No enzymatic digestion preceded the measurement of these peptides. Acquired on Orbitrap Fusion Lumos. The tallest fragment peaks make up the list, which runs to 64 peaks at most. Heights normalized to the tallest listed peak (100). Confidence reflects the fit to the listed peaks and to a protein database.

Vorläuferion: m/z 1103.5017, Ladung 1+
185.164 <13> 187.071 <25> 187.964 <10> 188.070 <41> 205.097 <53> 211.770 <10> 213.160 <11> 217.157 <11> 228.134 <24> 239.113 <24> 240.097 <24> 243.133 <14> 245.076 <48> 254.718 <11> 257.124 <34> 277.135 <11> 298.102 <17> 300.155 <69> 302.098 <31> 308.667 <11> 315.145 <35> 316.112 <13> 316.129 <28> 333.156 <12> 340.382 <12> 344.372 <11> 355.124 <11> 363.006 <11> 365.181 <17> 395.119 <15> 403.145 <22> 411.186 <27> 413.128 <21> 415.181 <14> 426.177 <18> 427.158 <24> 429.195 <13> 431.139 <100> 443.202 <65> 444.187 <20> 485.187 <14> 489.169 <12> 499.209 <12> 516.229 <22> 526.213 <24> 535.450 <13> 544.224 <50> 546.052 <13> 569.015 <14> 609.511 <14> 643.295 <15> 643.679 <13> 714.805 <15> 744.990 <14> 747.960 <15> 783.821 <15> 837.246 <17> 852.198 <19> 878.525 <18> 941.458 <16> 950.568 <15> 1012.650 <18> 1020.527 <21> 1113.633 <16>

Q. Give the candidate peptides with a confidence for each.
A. DEGELVQQW
Match confidence: high, 99%

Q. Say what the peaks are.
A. 205.097 is y1 | 245.076 is b2 | 298.102 is int(EGE-18) | 300.155 is int(GEL) | 302.098 is b3 | 315.145 is y2-18 | 316.112 is int(EGE) | 333.156 is y2 | 403.145 is a4 | 413.128 is b4-18 | 429.195 is int(EGEL) | 431.139 is b4 | 443.202 is y3-18 | 516.229 is a5 | 526.213 is b5-18 | 544.224 is b5 | 643.295 is b6

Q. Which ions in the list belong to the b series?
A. b2, b3, b4, b5 and b6.

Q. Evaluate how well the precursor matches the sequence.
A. Calculated m/z: 1103.5004; error: +1.2 ppm.

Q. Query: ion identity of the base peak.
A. At m/z 431.139: b4, corresponding to the first 4 residues (DEGE), charge 1+.